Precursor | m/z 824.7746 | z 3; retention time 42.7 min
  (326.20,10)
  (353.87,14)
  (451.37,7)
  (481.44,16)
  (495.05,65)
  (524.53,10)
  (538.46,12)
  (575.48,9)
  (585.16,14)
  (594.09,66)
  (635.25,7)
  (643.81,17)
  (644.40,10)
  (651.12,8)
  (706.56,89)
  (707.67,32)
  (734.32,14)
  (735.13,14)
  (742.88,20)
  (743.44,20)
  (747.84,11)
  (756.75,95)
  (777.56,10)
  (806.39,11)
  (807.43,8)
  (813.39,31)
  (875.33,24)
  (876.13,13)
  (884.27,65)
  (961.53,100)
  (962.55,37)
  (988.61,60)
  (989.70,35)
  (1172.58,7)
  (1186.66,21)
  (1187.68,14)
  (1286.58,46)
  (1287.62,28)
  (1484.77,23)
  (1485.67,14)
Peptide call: (+304.21)-QAASGNQPGGNPTPGGAPASK(+304.21)
Est. probability: 0.99
Other contenders: n/a
Elemental formula: C92[13C]14H172N28[15N]4O35
Calculated mass: 2471.3014 Da
Precursor error: +0.2 ppm
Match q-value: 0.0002
Protein: Phosphodiesterase (Pde6a, Q8K0A8)
Residues: 835-855
Order not fixed by the main ion series: Q1-A3, S4-Q7, P8-G10, P12-T13, P14-G16, P18-A19
Fragment annotation:
ion	m/z
y1	451.37
y2	538.46
y4	706.56
y4²⁺	353.87
y5	777.56
y8	988.61
y8²⁺	495.05
y10	1186.66
y10²⁺	594.09
y11²⁺	651.12
y14²⁺	756.75
b3	575.48
b7	961.53
b7²⁺	481.44
b10	1172.58
b11	1286.58
b11²⁺	643.81
b13	1484.77
b13²⁺	742.88
b17²⁺	884.27
y4 M+1	707.67
b7 M+1	962.55
y8 M+1	989.70
y10 M+1	1187.68
b11 M+1	1287.62
b13 M+1	1485.67

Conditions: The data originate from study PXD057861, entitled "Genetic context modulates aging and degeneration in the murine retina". Organism(s): Mus musculus. The sample: material: retina; mixed conditions: nine mouse strains at 4, 12 and 18 months, both sexes, plus pooled carrier channel. Digestion protease: trypsin. Data were collected with CID fragmentation on Orbitrap Eclipse. Expect fragment mass errors of up to 0.5 m/z.